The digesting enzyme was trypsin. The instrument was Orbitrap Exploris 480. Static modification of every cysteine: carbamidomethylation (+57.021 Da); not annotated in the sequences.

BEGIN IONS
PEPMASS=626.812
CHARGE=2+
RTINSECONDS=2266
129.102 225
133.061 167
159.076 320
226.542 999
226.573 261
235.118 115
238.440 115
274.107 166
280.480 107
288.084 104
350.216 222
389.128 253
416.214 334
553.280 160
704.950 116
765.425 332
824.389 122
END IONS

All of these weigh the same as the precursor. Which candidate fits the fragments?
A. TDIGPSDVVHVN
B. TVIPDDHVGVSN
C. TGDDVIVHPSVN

Answer: C
b and y ion matches: 1 for A, 1 for B and 6 for C.

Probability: 0.99
Interpreted peaks:
ion	m/z
y1	133.061
b2	159.076
internal HP	235.118
b3	274.107
internal GDD	288.084
internal IVH	350.216
b4	389.128
y4	416.214
y7	765.425